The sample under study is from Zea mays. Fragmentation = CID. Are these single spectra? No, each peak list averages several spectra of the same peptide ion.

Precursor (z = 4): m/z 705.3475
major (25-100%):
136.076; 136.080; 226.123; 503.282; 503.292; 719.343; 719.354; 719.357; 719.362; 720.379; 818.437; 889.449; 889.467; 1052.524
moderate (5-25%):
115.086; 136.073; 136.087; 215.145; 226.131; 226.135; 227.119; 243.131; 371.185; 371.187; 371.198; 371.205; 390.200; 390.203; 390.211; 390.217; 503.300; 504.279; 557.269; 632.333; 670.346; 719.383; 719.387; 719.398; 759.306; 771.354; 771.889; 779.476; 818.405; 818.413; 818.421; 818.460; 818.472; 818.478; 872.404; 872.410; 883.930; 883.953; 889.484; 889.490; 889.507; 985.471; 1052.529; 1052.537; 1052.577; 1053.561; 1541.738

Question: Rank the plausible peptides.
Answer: LEQWLIENHSYQPQYAVSELNEK (99%)

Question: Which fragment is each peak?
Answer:
  136.076 immonium Y
  215.145 a2+
  243.131 b2+
  371.187 b3+
  390.200 y3+
  503.282 y4+
  504.279 y4+ isotope
  557.269 b4+
  632.333 y5+
  670.346 b5+
  719.357 y6+
  771.354 b12++
  818.421 y7+
  872.410 y8-NH3+
  883.930 b14++
  889.467 y8+
  1052.524 y9+
  1541.738 b12+

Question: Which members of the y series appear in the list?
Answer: y3, y4, y5, y6, y7, y8 and y9.

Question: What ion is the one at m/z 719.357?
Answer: m/z 719.357 corresponds to y6+, i.e. the last 6 residues (SELNEK), charge 1+.

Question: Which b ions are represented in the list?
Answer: b2, b3, b4, b5, b12 and b14.